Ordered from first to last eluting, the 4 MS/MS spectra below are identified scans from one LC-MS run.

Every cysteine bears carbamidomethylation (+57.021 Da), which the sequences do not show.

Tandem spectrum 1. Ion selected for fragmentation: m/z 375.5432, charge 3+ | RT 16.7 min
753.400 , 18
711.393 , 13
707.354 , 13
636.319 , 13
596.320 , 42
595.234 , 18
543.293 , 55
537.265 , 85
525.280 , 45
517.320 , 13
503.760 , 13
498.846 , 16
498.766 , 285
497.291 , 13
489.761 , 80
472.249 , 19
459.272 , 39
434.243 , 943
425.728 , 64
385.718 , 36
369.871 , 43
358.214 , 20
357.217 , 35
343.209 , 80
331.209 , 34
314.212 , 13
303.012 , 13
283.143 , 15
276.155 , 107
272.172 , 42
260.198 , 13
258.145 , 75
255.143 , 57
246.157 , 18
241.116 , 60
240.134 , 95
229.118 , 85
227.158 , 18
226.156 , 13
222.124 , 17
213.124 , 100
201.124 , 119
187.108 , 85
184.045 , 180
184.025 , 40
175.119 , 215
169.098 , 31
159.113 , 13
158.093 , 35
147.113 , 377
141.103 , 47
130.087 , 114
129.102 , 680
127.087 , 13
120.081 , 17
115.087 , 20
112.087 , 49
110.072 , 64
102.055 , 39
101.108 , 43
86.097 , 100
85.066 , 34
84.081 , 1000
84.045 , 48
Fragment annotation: 175.119 = y1 +R; 272.172 = y2 +P; 343.209 = y3 +A; 472.249 = y4 +E; 543.293 = y5 +A; 385.718 = y7^2 +AR; 434.243 = y8^2 +P; 498.766 = y9^2 +E; 258.145 = b2 +KE; 158.093 = y1-NH3; 255.143 = y2-NH3; 525.280 = y5-H2O; 753.400 = y7-NH3; 425.728 = y8-NH3^2; 489.761 = y9-H2O^2; 240.134 = b2-H2O; 241.116 = b2-NH3; 169.098 = b3-H2O^2; 101.108 = a1; 369.871 = precursor-NH3^3; 596.320 = int. PARAEA; 84.045 = imm E-H2O; 84.081 = imm K-NH3; 102.055 = imm E; 112.087 = imm R-NH3
Peptide call: KEPARAEAPR
Probability correct: 0.99
Modified residues: none; Chemical formula: C47H81N17O15; Intensity explained: 57%; Backbone bonds with an ion: 8 of 9

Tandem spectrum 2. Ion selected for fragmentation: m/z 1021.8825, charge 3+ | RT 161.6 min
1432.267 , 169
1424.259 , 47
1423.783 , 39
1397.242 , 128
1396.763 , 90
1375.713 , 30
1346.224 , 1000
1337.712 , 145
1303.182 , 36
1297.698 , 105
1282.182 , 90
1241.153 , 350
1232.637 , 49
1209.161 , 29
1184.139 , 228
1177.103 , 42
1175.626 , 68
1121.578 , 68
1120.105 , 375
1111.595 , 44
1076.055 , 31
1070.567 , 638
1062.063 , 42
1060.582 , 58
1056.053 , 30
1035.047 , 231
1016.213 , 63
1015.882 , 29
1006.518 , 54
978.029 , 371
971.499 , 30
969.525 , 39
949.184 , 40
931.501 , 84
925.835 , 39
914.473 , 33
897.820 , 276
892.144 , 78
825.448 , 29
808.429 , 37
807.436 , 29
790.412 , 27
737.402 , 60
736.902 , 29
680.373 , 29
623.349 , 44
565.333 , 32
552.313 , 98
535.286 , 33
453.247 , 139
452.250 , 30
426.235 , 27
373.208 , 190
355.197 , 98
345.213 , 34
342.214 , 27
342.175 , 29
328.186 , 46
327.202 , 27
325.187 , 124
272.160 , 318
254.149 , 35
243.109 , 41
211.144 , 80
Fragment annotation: 736.902 = y13^2; 978.029 = y18^2; 1035.047 = y19^2 +N; 1070.567 = y20^2 +A; 1120.105 = y21^2 +V; 1184.139 = y22^2 +Q; 1241.153 = y23^2 +N; 1297.698 = y24^2 +L; 1346.224 = y25^2 +P; 931.501 = y26^3 +T; 1432.267 = y27^2 +A; 272.160 = b3 +TVA; 373.208 = b4 +T; 825.448 = b8; 1062.063 = y20-NH3^2; 1111.595 = y21-NH3^2; 1175.626 = y22-NH3^2; 1232.637 = y23-NH3^2; 1337.712 = y25-NH3^2; 254.149 = b3-H2O; 355.197 = b4-H2O; 452.250 = b5-H2O; 565.333 = b6-H2O; 807.436 = b8-H2O; 808.429 = b8-NH3; 345.213 = a4; 1015.882 = precursor-H2O^3; 1016.213 = precursor-NH3^3; 211.144 = int. PL; 243.109 = int. NQ; 325.187 = int. PLN; 327.202 = int. VVQ; 328.186 = int. EVV; 342.175 = int. NQV; 426.235 = int. TPLN; 453.247 = int. PLNQ; 552.313 = int. PLNQV; 623.349 = int. PLNQVA
Peptide call: TVATPLNQVANPNSAIFGGARPREEVVQK
Probability correct: 0.90
Modified residues: none; Chemical formula: C133H219N41O42; Intensity explained: 79%; Backbone bonds with an ion: 11 of 28

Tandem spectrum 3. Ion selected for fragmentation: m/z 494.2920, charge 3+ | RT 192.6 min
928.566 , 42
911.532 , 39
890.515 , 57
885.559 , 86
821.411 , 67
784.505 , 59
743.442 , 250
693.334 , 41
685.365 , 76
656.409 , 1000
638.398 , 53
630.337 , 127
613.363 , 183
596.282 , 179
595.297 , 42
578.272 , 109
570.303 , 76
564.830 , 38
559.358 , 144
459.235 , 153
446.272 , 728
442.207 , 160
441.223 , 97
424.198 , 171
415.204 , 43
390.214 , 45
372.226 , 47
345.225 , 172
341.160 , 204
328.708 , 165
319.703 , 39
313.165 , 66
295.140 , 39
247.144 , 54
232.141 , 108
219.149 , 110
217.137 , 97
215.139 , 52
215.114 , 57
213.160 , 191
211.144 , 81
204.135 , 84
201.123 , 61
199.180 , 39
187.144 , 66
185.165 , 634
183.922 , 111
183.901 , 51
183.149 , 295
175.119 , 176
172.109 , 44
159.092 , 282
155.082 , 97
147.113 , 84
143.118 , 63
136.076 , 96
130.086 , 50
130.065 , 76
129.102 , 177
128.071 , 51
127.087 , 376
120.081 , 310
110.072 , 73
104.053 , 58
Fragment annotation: 175.119 = y1 +R; 232.141 = y2 +G; 345.225 = y3 +I; 446.272 = y4 +T; 559.358 = y5 +I; 656.409 = y6 +P; 328.708 = y6^2; 784.505 = y7 +K; 885.559 = y8 +T; 564.830 = y10^2 +GW; 613.363 = y11^2 +P; 215.114 = y2-NH3; 638.398 = y6-H2O; 319.703 = y6-H2O^2; 129.102 = a1; 341.160 = int. PGW; 442.207 = int. PGWT; 570.303 = int. PGWTK; 159.092 = imm W
Peptide call: (carb)-LVPGWTKPITIGR
Probability correct: 0.99
Modified residues: carbamylation on the N-terminus; Chemical formula: C69H113N19O17; Intensity explained: 44%; Backbone bonds with an ion: 10 of 12

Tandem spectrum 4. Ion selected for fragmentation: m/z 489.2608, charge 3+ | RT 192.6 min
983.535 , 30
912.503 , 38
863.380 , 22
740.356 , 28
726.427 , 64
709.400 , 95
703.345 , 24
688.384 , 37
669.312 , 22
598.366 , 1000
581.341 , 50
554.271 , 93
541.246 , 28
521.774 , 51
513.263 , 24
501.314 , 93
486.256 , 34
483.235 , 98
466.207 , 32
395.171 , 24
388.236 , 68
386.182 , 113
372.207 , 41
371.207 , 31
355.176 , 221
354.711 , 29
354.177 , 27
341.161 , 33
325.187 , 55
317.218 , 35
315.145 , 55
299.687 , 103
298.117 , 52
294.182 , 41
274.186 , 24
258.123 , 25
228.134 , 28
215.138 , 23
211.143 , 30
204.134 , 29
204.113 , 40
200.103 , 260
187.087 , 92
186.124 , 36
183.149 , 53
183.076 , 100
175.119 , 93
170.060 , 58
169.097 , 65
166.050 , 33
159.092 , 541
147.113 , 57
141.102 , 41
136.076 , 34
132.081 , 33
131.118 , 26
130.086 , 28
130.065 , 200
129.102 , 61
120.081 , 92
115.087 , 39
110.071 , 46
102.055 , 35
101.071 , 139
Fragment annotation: 175.119 = y1 +R; 274.186 = y2 +V; 501.314 = y4 +LN; 598.366 = y5 +P; 299.687 = y5^2; 726.427 = y6 +Q; 912.503 = y7 +W; 983.535 = y8 +A; 200.103 = b2 +AQ; 386.182 = b3 +W; 483.235 = b4 +P; 554.271 = b5 +A; 740.356 = b6 +W; 371.207 = y3-NH3; 581.341 = y5-NH3; 709.400 = y6-NH3; 183.076 = b2-NH3; 466.207 = b4-NH3; 141.102 = int. PA-CO; 169.097 = int. PA; 183.149 = int. PL-CO; 211.143 = int. PL; 228.134 = int. LN; 258.123 = int. AW; 315.145 = int. QW; 325.187 = int. PLN; 355.176 = int. WPA; 101.071 = imm Q; 159.092 = imm W
Peptide call: AQWPAWQPLNVR
Probability correct: 0.99
Modified residues: none; Chemical formula: C69H100N20O16; Intensity explained: 70%; Backbone bonds with an ion: 9 of 11

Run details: The sample was obtained from Homo sapiens. Sample details: material: high-grade serous ovarian tumour tissue; clinical group: high-grade serous ovarian cancer. enzyme=trypsin. Fragmented by HCD.